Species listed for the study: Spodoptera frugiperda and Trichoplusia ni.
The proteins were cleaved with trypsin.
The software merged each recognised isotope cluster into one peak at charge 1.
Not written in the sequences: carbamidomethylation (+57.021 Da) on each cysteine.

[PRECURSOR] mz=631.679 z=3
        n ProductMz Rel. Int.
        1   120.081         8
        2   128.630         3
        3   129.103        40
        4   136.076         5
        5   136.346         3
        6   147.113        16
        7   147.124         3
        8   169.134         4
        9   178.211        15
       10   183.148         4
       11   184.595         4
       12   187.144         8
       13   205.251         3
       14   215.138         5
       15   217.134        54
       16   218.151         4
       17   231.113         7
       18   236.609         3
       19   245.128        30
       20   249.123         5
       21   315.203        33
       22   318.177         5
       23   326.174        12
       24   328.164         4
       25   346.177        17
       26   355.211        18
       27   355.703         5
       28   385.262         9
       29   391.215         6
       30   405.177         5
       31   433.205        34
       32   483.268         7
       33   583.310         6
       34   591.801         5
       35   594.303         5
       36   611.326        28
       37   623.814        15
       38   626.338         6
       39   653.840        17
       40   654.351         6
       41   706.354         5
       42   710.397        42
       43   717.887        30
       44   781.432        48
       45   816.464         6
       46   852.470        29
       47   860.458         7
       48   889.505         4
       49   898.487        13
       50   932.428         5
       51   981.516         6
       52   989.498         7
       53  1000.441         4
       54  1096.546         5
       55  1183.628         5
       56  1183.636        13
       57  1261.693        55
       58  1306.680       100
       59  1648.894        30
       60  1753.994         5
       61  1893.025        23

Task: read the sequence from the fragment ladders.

Since the precursor at m/z 631.679 has charge 3+, its neutral mass is 1892.015 Da.

From the C-terminus, the y series, with water plus one proton (19.018) as its origin:
y1 147.113: +128.095 = K
y2 218.151: +71.038 = A
y3 355.211: +137.060 = H
y4 483.268: +128.057 = Q
y5 611.326: +128.058 = Q
y6 710.397: +99.071 = V
y7 781.432: +71.035 = A
y8 852.470: +71.038 = A
y9 981.516: +129.046 = E
y10 1096.546: +115.030 = D
y12 1306.680: +210.134 = a gap that may be L/I + P (this step gives no order)
y? 1648.894: +342.214 = residues not identified by this step
Remainder from the last y ion to MH+: 244.13 = a gap that may be F + P, or L/I + M (this step gives no order)

b fragments, read from the N-terminus, starting with one proton (1.007):
b2 245.128: +244.121 = a gap that may be F + P, or L/I + M (this step gives no order)
b3 346.177: +101.049 = T
b? 1183.636: +837.459 = residues not identified by this step

Joining the ladders at b 346.177 and y 1306.680: 241.17 = a gap that may be K + L/I (this step gives no order)

Reading, N- to C-terminus: (244.121 Da)T(241.17 Da)(210.134 Da)DEAAVQQHAK (unresolved stretches are given as masses).

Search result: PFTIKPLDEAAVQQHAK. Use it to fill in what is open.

244.121 = PF (calculated 244.121)
241.17 = IK (calculated 241.179)
210.134 = PL (calculated 210.137)
Its calculated mass is 1892.016 Da, and the precursor gives 1892.015.

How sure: confident
Interpreted peaks: 120.081: immonium F, 129.103: y1-H2O, 147.113: y1, 187.144: int. TI-CO, 215.138: int. TI, 217.134: a2, 218.151: y2, 231.113: int. FT-H2O, 245.128: b2, 249.123: int. FT, 318.177: a3, 326.174: int. PLD, 328.164: b3-H2O, 346.177: b3, 355.211: y3, 355.703: y6++, 391.215: y7++, 483.268: y4, 583.310: b11-H2O++, 594.303: y5-NH3, 611.326: y5, 653.840: y12++, 710.397: y6, 717.887: y13++, 781.432: y7, 852.470: y8, 898.487: y16++, 981.516: y9, 1096.546: y10, 1183.636: b11, 1306.680: y12, 1648.894: y15, 1893.025: precursor